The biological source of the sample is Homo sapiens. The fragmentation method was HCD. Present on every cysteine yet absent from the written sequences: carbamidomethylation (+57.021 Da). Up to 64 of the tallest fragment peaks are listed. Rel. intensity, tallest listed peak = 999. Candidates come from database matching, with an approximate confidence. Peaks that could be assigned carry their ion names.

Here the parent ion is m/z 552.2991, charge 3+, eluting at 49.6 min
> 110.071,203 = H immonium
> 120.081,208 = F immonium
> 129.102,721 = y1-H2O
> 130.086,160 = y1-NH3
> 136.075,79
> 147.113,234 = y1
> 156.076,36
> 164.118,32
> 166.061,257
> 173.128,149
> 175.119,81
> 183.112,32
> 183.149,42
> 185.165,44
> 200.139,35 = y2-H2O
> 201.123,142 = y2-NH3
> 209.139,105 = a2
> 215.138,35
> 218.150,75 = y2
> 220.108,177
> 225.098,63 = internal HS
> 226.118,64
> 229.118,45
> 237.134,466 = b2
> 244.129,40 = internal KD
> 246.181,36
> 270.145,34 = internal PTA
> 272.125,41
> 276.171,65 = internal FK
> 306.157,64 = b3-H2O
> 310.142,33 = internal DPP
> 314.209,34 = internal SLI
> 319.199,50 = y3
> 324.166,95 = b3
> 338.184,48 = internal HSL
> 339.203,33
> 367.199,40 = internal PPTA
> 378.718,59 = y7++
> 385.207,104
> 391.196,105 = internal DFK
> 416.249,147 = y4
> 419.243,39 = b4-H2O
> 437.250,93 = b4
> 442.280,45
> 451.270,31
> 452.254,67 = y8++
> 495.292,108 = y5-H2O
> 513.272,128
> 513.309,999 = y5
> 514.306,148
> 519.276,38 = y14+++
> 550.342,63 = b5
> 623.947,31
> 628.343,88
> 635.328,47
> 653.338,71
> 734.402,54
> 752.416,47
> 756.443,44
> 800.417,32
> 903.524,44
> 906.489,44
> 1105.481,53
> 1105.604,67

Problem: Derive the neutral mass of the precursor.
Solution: (m/z − 1.00728) × 3 = 1653.875 Da.

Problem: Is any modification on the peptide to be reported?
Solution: No reportable modification.

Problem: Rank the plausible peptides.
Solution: VHSLISDFKDPPTAK
Confidence: very strong, 99%